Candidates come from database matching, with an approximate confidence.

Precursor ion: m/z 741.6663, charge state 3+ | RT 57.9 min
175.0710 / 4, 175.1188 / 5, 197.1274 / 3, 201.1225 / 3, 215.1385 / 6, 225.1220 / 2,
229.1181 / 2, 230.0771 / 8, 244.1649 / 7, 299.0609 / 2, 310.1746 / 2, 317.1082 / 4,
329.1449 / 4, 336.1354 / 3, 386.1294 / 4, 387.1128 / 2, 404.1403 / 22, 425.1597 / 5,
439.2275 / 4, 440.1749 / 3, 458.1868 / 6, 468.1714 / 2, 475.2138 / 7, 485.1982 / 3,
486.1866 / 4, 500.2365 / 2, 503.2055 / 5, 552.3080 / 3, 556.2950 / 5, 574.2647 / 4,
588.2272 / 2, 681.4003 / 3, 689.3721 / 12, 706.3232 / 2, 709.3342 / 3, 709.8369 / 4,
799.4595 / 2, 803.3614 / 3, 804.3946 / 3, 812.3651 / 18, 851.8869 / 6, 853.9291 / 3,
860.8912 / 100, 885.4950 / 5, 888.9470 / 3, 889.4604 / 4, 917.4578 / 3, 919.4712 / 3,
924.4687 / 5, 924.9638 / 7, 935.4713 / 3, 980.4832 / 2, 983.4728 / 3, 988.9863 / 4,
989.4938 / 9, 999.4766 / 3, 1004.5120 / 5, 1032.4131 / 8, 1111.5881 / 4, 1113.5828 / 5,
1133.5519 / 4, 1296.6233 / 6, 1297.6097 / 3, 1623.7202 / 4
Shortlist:
  SSNDVPPDDYESLDHIYTR (0.99)
Molecular formula: C95H139N25O37; Theoretical neutral mass: 2221.9764 Da; Error: +0.3 ppm; Share of listed intensity explained: 64%; Bonds covered: 13 of 18; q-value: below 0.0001; Measured neutral mass: 2221.977 Da; Order not fixed by the main ion series: N3-D4, P7-D8, S12-L13, Y17-T18
Peak assignments:
* 175.0710 = b2
* 175.1188 = y1
* 197.1274 = internal VP
* 201.1225 = internal SL
* 229.1181 = internal LD
* 230.0771 = internal ND
* 317.1082 = internal SND
* 329.1449 = internal NDV
* 386.1294 = b4-H2O
* 387.1128 = b4-NH3
* 404.1403 = b4
* 439.2275 = y3
* 475.2138 = a5
* 485.1982 = b5-H2O
* 486.1866 = b5-NH3
* 503.2055 = b5
* 552.3080 = y4
* 588.2272 = internal PPDDY
* 689.3721 = y5
* 706.3232 = y11²⁺
* 803.3614 = y13-H2O²⁺
* 804.3946 = y6
* 812.3651 = y13²⁺
* 851.8869 = y14-H2O²⁺
* 860.8912 = y14²⁺
* 1004.5120 = y8
* 1133.5519 = y9
* 1296.6233 = y10
* 1623.7202 = y13

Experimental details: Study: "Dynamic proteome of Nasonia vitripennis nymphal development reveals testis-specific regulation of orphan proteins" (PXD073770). This sample is of Nasonia vitripennis origin. Proteolysis was carried out with trypsin. MS instrument: Q Exactive HF.